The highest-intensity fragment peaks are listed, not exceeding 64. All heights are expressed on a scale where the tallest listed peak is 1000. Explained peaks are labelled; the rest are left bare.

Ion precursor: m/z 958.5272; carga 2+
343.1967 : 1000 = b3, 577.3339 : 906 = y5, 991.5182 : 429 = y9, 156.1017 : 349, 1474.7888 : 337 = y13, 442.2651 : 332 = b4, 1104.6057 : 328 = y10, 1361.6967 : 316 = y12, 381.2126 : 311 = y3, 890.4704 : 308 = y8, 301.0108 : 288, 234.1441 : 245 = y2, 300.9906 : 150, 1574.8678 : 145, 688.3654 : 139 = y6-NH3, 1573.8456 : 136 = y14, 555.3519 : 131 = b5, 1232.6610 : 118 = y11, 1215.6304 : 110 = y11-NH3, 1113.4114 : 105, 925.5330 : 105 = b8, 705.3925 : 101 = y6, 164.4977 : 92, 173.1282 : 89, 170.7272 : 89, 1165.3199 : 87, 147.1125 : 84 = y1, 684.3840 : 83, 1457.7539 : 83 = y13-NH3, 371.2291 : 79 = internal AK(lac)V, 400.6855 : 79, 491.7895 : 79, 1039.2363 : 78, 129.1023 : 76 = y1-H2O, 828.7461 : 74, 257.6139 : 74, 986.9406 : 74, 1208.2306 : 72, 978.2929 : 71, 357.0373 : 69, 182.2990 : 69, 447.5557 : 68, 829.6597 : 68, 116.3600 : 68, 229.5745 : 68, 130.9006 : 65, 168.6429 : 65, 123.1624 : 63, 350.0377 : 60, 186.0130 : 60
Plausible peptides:
1) AAK(lac)VLEQLTGQQPVFSK (confidence 0.90)
PTMs: lactylation on K3; Theoretical neutral mass: 1915.0415 Da; Explained intensity: 67%; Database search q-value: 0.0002; From protein: 60S ribosomal protein L11 (LOC113208398, A0A6J1SJL9)

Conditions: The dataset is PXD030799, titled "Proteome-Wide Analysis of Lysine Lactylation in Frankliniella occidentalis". Source organism: Frankliniella sp. BIOUG14947-G11. Conditions of this sample: material: whole insect; extract: anti-lactyllysine immunoaffinity enrichment. The sample was digested using trypsin. Acquisition details: instrument Q Exactive HF, fragmentation HCD.